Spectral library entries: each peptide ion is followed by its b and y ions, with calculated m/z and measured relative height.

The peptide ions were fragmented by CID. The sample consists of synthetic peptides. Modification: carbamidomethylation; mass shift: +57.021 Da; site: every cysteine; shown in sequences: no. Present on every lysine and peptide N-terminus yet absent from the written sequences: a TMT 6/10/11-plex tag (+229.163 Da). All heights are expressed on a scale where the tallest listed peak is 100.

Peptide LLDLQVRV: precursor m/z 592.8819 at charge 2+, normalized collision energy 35
343.254 12 b1
373.256 2 y3
456.338 6 b2
501.314 2 y4
534.342 43 b7^2
571.365 100 b3
614.398 84 y5
684.449 6 b4
729.425 6 y6
812.508 14 b5
842.509 12 y7
911.576 6 b6

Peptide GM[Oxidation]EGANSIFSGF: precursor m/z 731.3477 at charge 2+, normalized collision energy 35
223.108 2 y2
310.140 14 y3
434.227 2 b2
457.208 44 y4
563.270 4 b3
570.292 6 y5
620.291 29 b4
657.324 11 y6
691.328 11 b5
771.367 6 y7
805.371 15 b6
842.404 2 y8
892.403 13 b7
899.426 2 y9
1005.487 100 b8
1028.468 1 y10
1152.556 37 b9
1239.588 2 b10
1296.609 1 b11

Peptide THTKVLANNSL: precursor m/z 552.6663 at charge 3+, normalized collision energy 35
219.134 7 y2
333.177 7 y3
447.220 7 y4
463.795 41 b4^2
468.277 10 b2
513.329 100 b5^2
518.257 14 y5
569.871 93 b6^2
605.390 76 b7^2
631.341 10 y6
662.411 55 b8^2
663.391 52 y10^2
719.433 76 b9^2
730.409 7 y7
762.949 28 b10^2

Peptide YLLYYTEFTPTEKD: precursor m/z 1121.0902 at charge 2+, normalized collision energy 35
393.234 25 b1
491.303 15 y2
506.318 38 b2
619.402 60 b3
620.345 32 y3
648.830 1 y9^2
721.393 5 y4
782.465 59 b4
818.446 100 y5
868.435 2 y12^2
919.493 44 y6
924.977 2 y13^2
945.528 45 b5
1046.576 28 b6
1054.571 54 b13^2
1066.562 43 y7
1175.619 32 b7
1195.604 22 y8
1296.652 48 y9
1322.687 32 b8
1423.735 44 b9
1459.715 45 y10
1621.835 1 b11
1622.779 29 y11
1735.863 13 y12
1750.878 2 b12
1848.947 9 y13

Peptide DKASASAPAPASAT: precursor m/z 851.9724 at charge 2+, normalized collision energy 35
345.197 7 b1
446.225 42 y5
517.262 2 y6
545.319 29 b7^2
593.845 15 b8^2
614.314 32 y7
629.364 100 b9^2
677.890 12 b10^2
685.352 13 y8
702.455 3 b2
713.409 76 b11^2
756.925 47 b12^2
772.384 6 y9
773.492 9 b3
792.443 52 b13^2
860.524 3 b4
930.453 3 y11
931.561 13 b5
1001.490 2 y12
1018.593 22 b6
1089.630 88 b7
1186.683 3 b8
1257.720 87 b9
1358.748 7 y13
1425.810 1 b11

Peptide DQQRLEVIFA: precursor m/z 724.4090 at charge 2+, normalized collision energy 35
237.123 2 y2
345.197 13 b1
435.753 4 b5^2
473.256 3 b2
500.275 49 b6^2
549.809 58 b7^2
601.314 3 b3
606.351 100 b8^2
679.885 82 b9^2
757.415 2 b4
847.504 2 y7
870.500 1 b5
975.562 2 y8
999.542 6 b6
1098.610 11 b7
1103.621 14 y9
1211.695 11 b8

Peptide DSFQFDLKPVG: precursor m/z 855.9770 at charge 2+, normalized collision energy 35
345.197 4 b1
432.229 2 b2
579.298 4 b3
629.418 6 y4
640.366 1 y9^2
683.882 2 y10^2
707.356 9 b4
720.400 100 b8^2
742.502 26 y5
768.927 5 b9^2
818.461 18 b10^2
969.452 38 b6
1004.598 6 y7
1082.536 7 b7
1132.656 3 y8
1279.725 2 y9
1366.757 4 y10
1439.793 2 b8
1536.846 2 b9

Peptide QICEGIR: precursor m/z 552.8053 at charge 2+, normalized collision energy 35
175.119 21 y1
288.203 2 y2
345.224 88 y3
358.229 31 b1
471.313 31 b2
474.267 8 y4
631.344 21 b3
634.298 13 y5
747.382 39 y6
760.386 100 b4
817.408 55 b5
930.492 46 b6

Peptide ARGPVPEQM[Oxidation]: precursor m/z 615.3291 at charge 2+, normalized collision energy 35
294.112 5 y2
301.207 2 b1
355.729 22 b5^2
404.256 4 b6^2
457.308 11 b2
468.777 61 b7^2
514.330 3 b3
520.207 53 y4
532.806 100 b8^2
710.451 85 b5
716.328 1 y6
773.350 3 y7
929.451 2 y8
936.546 17 b7
1064.605 8 b8

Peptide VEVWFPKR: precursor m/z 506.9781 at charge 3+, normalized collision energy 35
175.119 11 y1
315.218 10 y3^2
329.239 6 b1
388.753 10 y4^2
458.281 38 b2
481.792 4 y5^2
531.327 100 y6^2
532.377 20 y2
557.350 25 b3
595.848 28 y7^2
629.430 6 y3
672.908 65 b7^2
743.429 37 b4
776.498 1 y4
890.497 8 b5
962.577 1 y5

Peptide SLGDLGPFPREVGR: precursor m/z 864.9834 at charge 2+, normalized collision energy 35
317.202 2 b1
331.209 5 y3
430.286 3 b2
460.251 1 y4
487.308 3 b3
564.320 18 y10^2
602.335 100 b4
635.361 1 b10^2
650.344 1 y12^2
699.883 2 b11^2
706.886 2 y13^2
713.405 4 y6
715.419 5 b5
749.417 1 b12^2
772.440 3 b6
777.927 5 b13^2
957.526 2 y8
1014.548 4 y9
1016.561 6 b8
1127.632 61 y10
1269.715 2 b10
1398.758 7 b11
1554.848 4 b13